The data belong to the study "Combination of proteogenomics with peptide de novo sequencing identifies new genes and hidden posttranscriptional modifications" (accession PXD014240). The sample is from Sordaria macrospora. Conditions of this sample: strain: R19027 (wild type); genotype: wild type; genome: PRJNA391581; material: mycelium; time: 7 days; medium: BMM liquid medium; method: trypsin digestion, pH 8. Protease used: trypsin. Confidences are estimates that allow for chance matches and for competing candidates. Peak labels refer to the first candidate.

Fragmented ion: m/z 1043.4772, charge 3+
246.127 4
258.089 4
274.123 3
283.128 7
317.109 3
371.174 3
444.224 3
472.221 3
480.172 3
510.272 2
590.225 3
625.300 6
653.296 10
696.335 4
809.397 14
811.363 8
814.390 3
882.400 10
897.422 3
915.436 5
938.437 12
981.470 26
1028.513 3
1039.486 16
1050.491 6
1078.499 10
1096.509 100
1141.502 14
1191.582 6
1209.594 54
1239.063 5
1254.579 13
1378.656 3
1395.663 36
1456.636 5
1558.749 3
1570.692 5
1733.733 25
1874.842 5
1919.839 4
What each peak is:
283.128	y2 +TY
653.296	y5 +PC[Carbamidomethyl]L
809.397	y6 +R
938.437	y7 +E
1039.486	y8 +T
1096.509	y9 +G
1209.594	y10 +L
1395.663	y11 +W
1558.749	y12 +Y
1874.842	y15 +SDN
510.272	b4
625.300	b5 +D
696.335	b6 +A
811.363	b7 +D
882.400	b8 +A
981.470	b9 +V
1141.502	b10 +C[Carbamidomethyl]
1254.579	b11 +I
1456.636	b13 +SD
1570.692	b14 +N
1733.733	b15 +Y
1919.839	b16 +W
1078.499	y9-H2O
1191.582	y10-H2O
1378.656	y11-NH3
246.127	int C[Carbamidomethyl]I-CO
258.089	int PC[Carbamidomethyl]
274.123	int C[Carbamidomethyl]I
317.109	int SDN
371.174	int PC[Carbamidomethyl]L
472.221	int PC[Carbamidomethyl]LT
480.172	int SDNY
Top candidate: KYFADADAVC[Carbamidomethyl]ISDNYWLGTERPC[Carbamidomethyl]LTY, probability 99%
Formula: C140H202N34O44S2
Calculated monoisotopic mass: 3127.4056 Da
Bonds covered: 18 of 25
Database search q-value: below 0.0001
Protein match: Peptidase M20 dimerisation domain-containing protein (SMACR_06937, A0A8S8ZS56)
Residues: 239-264
Organism: Sordaria macrospora
Specificity: one end was not made by the enzyme